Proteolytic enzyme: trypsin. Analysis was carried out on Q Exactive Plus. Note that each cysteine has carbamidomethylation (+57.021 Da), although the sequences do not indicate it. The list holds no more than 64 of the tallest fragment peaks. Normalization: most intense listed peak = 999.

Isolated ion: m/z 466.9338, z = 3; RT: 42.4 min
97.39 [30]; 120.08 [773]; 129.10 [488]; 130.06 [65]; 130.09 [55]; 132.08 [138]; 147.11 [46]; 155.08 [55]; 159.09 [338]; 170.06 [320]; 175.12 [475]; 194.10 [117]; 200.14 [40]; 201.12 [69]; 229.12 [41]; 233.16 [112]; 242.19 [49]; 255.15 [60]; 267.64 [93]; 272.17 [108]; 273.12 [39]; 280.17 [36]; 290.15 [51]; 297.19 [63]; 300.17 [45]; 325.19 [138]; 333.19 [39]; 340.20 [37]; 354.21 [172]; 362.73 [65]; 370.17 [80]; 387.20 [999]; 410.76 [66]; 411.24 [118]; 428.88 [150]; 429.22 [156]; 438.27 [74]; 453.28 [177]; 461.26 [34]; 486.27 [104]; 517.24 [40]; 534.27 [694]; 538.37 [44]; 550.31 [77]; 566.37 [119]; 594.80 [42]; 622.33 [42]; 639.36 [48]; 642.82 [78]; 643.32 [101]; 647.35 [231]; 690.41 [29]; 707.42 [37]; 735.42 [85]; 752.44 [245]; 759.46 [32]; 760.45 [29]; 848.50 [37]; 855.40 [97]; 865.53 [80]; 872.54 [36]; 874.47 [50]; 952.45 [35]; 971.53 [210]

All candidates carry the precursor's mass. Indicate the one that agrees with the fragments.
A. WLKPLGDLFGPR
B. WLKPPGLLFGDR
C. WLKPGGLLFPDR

Option C. b and y ion matches: 7 for A, 9 for B and 15 for C.

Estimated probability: 99%
Peak assignments: 175.12 [y1], 290.15 [y2], 387.20 [y3], 194.10 [y3^2+], 534.27 [y4], 267.64 [y4^2+], 647.35 [y5], 874.47 [y8], 971.53 [y9], 486.27 [y9^2+], 550.31 [y10^2+], 300.17 [b2], 639.36 [b6], 752.44 [b7], 865.53 [b8], 273.12 [y2-17], 370.17 [y3-17], 517.24 [y4-17], 411.24 [b3-17], 622.33 [b6-17], 735.42 [b7-17], 848.50 [b8-17], 272.17 [a2], 461.26 [precursor-17^3+], 155.08 [internal PG], 242.19 [internal LK], 325.19 [internal PGGL], 340.20 [internal KPGG], 438.27 [internal PGGLL], 120.08 [imm F], 159.09 [imm W]